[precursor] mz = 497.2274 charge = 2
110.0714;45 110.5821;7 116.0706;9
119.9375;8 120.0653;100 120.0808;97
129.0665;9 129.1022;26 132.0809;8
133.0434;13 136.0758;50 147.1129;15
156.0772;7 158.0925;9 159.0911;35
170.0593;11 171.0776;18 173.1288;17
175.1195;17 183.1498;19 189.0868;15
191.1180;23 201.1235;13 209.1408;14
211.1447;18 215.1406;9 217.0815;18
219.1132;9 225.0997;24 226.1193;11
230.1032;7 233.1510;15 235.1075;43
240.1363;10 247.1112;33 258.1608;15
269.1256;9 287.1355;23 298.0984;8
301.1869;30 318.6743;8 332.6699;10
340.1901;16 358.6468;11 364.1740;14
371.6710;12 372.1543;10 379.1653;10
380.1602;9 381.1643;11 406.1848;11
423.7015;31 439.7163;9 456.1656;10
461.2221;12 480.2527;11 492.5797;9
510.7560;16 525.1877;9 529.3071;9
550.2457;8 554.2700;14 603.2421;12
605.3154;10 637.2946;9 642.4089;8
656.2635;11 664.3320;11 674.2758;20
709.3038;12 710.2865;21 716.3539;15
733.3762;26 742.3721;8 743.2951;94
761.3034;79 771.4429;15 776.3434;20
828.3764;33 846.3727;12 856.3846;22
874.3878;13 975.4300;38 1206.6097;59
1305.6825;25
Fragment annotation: 120.0653 = y1 +T; 233.1510 = y2 +L; 846.3727 = y8; 219.1132 = b2 +FA; 603.2421 = b5 +C(cam)HS; 674.2758 = b6 +A; 761.3034 = b7 +S; 874.3878 = b8 +L; 215.1406 = y2-H2O; 379.1653 = y7-H2O^2; 828.3764 = y8-H2O; 656.2635 = b6-H2O; 743.2951 = b7-H2O; 372.1543 = b7-H2O^2; 856.3846 = b8-H2O; 191.1180 = a2; 456.1656 = int(AC(cam)HS); 110.0714 = immonium H; 120.0808 = immonium F; 133.0434 = immonium C(cam)
Leading candidate: FAC(cam)HSASLT - secure, 99%
Mods: carbamidomethylation on C3 | Bond coverage: 6 of 8 | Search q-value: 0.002 | Species: Homo sapiens | Precursor neutral mass: 992.440 Da | Peptide ends: one end was not made by the enzyme | Order taken from the database: C3-S5

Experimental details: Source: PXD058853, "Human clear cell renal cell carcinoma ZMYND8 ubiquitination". Source organism: Homo sapiens. Recorded for this sample: strain: HEK293T; material: cell lysate immunoprecipitate; genotype: overexpression of tagged ZMYND8, ubiquitin and SPOP. Protease used: trypsin. Spectrometer: LTQ Orbitrap Elite. Note that fragments of known charge are reported as if singly charged.